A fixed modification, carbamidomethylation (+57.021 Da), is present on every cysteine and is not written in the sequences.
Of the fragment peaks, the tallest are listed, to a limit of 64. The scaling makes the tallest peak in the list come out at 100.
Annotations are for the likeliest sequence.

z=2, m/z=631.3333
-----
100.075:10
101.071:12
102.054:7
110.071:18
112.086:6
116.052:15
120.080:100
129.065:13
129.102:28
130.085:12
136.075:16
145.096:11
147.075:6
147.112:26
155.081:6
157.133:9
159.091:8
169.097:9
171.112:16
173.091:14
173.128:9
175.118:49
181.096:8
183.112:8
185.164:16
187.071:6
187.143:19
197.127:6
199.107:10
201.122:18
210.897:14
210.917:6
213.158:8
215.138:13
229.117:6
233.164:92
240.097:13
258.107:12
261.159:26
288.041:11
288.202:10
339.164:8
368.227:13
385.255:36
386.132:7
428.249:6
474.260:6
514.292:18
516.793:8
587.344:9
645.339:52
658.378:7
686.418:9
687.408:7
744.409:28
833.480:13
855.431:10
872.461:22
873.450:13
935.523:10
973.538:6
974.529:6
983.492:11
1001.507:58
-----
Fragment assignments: 101.071 (immonium Q), 102.054 (immonium E), 112.086 (immonium R-NH3), 120.080 (immonium F), 175.118 (y(1)), 233.164 (a(2)), 240.097 (int. EQ-H2O), 258.107 (int. EQ), 261.159 (b(2)), 288.202 (y(2)), 368.227 (y(3)-NH3), 385.255 (y(3)), 514.292 (y(4)), 645.339 (y(5)), 744.409 (y(6)), 855.431 (y(7)-NH3), 872.461 (y(7)), 983.492 (y(8)-H2O), 1001.507 (y(8))
Best candidate: FIEQVMEPIR (very high)
Elemental formula: C57H92N14O16S
Calculated monoisotopic mass: 1260.6536 Da
Precursor mass error: -1.3 ppm
Bond coverage: 8 of 9
Order not fixed by the main ion series: F1-I2

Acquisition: The proteins were cleaved with trypsin. Tandem mass spectra were obtained on Q Exactive HF-X.